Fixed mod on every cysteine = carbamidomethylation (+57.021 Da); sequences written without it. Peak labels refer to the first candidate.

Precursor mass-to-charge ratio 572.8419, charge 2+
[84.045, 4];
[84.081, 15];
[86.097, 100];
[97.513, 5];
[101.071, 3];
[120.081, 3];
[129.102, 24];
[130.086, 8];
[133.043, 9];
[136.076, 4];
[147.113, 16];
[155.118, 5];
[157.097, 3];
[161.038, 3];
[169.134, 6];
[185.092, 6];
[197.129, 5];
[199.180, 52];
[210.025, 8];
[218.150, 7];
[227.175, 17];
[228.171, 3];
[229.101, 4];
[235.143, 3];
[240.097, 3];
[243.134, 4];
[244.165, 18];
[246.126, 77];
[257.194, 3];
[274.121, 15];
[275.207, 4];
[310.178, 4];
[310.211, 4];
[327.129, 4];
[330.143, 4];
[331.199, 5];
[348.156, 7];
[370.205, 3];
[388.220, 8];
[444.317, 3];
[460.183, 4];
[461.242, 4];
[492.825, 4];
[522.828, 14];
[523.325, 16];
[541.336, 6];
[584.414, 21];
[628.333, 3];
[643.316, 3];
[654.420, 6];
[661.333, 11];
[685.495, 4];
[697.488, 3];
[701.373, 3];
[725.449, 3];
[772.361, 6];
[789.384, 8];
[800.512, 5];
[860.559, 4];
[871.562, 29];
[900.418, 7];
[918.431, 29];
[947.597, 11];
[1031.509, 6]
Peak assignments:
y1	147.113
y2	218.150
y4	444.317
y6	685.495
y8	871.562
y9++	492.825
b2	274.121
b4	460.183
y1-H2O	129.102
y1-NH3	130.086
a1	133.043
a2	246.126
internal LL-CO	199.180
internal LL	227.175
immonium K-NH3	84.081
immonium L/I	86.097
Possible sequences:
- CIADLKLLAK (prob. 0.99)
PTMs: only the fixed ones
Molecular formula: C51H93N13O14S
Calculated mass: 1143.6686 Da
Precursor error: +0.6 ppm
Intensity explained: 56%
Bonds covered: 6 of 9
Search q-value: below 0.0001
Protein match: ATP synthase peripheral stalk subunit b, mitochondrial (ATP5PB, P24539)
Measured neutral mass: 1143.669 Da

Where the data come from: Organisms in this study: Homo sapiens and Mus musculus. The protein sample was treated with trypsin for digestion. Data were collected on Q Exactive.